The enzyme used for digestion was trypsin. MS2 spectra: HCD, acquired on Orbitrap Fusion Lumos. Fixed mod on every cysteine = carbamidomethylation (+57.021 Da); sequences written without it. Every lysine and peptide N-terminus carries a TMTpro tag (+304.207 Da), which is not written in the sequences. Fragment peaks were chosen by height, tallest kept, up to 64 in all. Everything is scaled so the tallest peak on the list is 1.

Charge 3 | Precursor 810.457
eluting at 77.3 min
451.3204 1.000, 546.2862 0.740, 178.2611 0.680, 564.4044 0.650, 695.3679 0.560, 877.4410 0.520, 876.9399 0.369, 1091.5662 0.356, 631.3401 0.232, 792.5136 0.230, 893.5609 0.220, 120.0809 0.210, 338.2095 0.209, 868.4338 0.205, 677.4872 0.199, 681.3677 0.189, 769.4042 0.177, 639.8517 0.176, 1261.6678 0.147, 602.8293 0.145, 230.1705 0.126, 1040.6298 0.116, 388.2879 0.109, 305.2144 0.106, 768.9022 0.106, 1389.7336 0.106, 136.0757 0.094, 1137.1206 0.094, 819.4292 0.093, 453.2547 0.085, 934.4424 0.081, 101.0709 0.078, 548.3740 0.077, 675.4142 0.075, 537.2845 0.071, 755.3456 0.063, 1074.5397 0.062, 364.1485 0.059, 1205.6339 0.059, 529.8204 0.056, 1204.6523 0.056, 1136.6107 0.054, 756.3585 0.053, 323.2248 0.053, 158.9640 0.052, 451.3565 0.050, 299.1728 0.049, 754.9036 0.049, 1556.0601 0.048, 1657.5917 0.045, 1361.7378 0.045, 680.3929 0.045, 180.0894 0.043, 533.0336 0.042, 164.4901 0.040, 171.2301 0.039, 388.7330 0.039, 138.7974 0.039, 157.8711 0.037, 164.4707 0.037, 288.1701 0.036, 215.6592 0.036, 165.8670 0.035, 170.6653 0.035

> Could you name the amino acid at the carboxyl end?
Lysine (K)

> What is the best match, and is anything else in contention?
RVDTEADLGQFTDIIK (99%)

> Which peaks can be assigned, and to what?
451.3204: y(1)
564.4044: y(2)
677.4872: y(3)
792.5136: y(4)
893.5609: y(5)
1040.6298: y(6)
675.4142: b(3)
338.2095: b(3)++
388.7330: b(4)++
453.2547: b(5)++
1091.5662: b(7)
546.2862: b(7)++
1204.6523: b(8)
602.8293: b(8)++
1261.6678: b(9)
631.3401: b(9)++
1389.7336: b(10)
695.3679: b(10)++
768.9022: b(11)++
819.4292: b(12)++
876.9399: b(13)++
1074.5397: b(7)-NH3
537.2845: b(7)-H2O++
868.4338: b(13)-NH3++
1361.7378: a(10)
299.1728: internal LGQ
364.1485: internal FTD
101.0709: imm Q
120.0809: imm F
305.2144: intact tag
769.4042: b(11)++ isotope
877.4410: b(13)++ isotope

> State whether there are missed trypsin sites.
1 missed: after R1.

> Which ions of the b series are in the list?
b3, b4, b5, b7, b8, b9, b10, b11, b12 and b13.

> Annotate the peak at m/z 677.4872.
m/z 677.4872 represents y(3), namely the last 3 residues (IIK), charge 1+.